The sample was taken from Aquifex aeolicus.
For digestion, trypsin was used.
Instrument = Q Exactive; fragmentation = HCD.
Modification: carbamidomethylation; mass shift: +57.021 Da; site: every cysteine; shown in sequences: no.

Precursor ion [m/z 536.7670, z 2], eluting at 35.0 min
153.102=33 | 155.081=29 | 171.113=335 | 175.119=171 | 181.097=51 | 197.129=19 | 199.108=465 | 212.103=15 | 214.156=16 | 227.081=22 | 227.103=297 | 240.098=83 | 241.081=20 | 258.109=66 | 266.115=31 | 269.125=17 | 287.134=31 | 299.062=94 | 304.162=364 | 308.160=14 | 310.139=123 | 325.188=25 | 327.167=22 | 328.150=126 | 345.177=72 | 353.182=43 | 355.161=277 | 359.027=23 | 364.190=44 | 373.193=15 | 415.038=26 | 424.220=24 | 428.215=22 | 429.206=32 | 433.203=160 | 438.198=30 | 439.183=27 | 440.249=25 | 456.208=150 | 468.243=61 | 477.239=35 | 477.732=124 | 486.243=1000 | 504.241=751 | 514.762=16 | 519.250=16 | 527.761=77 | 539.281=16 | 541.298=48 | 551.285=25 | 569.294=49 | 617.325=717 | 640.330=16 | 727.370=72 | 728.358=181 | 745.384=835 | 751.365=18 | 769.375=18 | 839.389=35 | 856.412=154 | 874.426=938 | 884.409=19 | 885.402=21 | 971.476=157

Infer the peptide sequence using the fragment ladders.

Precursor at m/z 536.7670 and 2+, hence neutral mass 1071.519 Da.

y series read C-terminus first; origin at water plus a proton (19.018):
y1 175.119: +156.101 = R
y2 304.162: +129.043 = E
y3 433.203: +129.041 = E
y4 504.241: +71.038 = A
y5 617.325: +113.084 = L/I
y6 745.384: +128.059 = Q
y7 874.426: +129.042 = E
y8 971.476: +97.050 = P
The whole peptide (MH+) lies 101.05 above the last y ion, matching T

b-ion ladder, read starting at the N-terminus, from a single proton (1.007):
b2 199.108: +198.101 = perhaps P + T (order unknown)
b3 328.150: +129.042 = E
b4 456.208: +128.058 = Q
b5 569.294: +113.086 = L/I
b6 640.330: +71.036 = A
b7 769.375: +129.045 = E
Gap between the last b ion and the whole peptide (MH+, less water): 285.14 = perhaps E + R, or V + W (order unknown)

Sequence matched: TPEQIAEER (theoretical mass 1071.520 Da). Note that the steps do not separate L from I.

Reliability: 99%
Fragment ions: 171.11 (a2), 175.12 (y1), 181.10 (b2-H2O), 199.11 (b2), 227.10 (int(PE)), 240.10 (int(EQ-H2O)), 258.11 (int(EQ)), 287.13 (y2-NH3), 304.16 (y2), 310.14 (b3-H2O), 328.15 (b3), 355.16 (int(PEQ)), 364.19 (y6-H2O++), 373.19 (y6++), 428.22 (a4), 429.21 (y7-NH3++), 433.20 (y3), 438.20 (b4-H2O), 439.18 (b4-NH3), 456.21 (b4), 468.24 (int(PEQI)), 477.24 (y8-H2O++), 477.73 (y8-NH3++), 486.24 (y8++), 504.24 (y4), 527.76 (precursor-H2O++), 539.28 (int(PEQIA)), 541.30 (a5), 551.29 (b5-H2O), 569.29 (b5), 617.33 (y5), 640.33 (b6), 727.37 (y6-H2O), 728.36 (y6-NH3), 745.38 (y6), 751.37 (b7-H2O), 769.38 (b7), 856.41 (y7-H2O), 874.43 (y7), 971.48 (y8)